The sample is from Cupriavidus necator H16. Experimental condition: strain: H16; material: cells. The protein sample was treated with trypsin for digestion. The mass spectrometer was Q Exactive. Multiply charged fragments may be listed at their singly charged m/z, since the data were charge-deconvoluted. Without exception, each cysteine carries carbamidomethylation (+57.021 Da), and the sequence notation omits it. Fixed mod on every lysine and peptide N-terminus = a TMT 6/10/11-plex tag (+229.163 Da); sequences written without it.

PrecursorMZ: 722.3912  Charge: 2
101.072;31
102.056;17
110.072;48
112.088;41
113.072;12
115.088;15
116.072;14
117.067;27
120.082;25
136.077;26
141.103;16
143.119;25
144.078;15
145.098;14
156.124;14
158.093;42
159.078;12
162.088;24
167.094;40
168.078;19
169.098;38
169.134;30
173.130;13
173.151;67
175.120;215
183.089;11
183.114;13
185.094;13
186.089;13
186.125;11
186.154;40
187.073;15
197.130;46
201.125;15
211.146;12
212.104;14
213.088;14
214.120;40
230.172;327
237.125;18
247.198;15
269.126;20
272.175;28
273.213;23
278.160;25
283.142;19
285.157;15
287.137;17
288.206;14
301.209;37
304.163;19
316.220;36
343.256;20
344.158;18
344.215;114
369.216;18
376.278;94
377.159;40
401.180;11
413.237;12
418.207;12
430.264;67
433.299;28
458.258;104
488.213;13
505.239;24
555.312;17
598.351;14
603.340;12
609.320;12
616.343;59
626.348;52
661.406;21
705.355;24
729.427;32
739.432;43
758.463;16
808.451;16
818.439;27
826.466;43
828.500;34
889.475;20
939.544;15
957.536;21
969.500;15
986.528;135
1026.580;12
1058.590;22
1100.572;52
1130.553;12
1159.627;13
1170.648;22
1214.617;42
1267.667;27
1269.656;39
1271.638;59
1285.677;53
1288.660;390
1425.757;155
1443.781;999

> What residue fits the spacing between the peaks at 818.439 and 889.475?
The match is alanine (A): gap 71.036, residue mass 71.037.

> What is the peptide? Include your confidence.
1) NNPALSLSGGER 0.99

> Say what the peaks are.
immonium E 102.06; immonium R-NH3 112.09; y1-NH3 158.09; y1 175.12; tag ion 230.17; internal NPA 283.14; y2-NH3 287.14; y2 304.16; a1 316.22; y3-NH3 344.16; b1 344.22; internal PALS 369.22; y4-NH3 401.18; y4 418.21; a2 430.26; b2 458.26; y5-NH3 488.21; y5 505.24; b3 555.31; a4 598.35; b4-NH3 609.32; b4 626.35; y7 705.36; b5 739.43; b6-H2O 808.45; y8 818.44; b6 826.47; y9 889.48; b7 939.54; y10-NH3 969.50; y10 986.53; b8 1026.58; y11 1100.57; b11 1269.66; p 1443.78

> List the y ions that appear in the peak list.
y1, y2, y4, y5, y7, y8, y9, y10 and y11.

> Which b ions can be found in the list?
b1, b2, b3, b4, b5, b6, b7, b8 and b11.

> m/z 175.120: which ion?
mz=175.120; ion=y1; description=the last residue (R), charge 1+

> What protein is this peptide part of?
Lipopolysaccharide export system ATP-binding protein LptB (lptB, A0AAE6DEW5), residues 157 to 168 (shared; other genes: 1).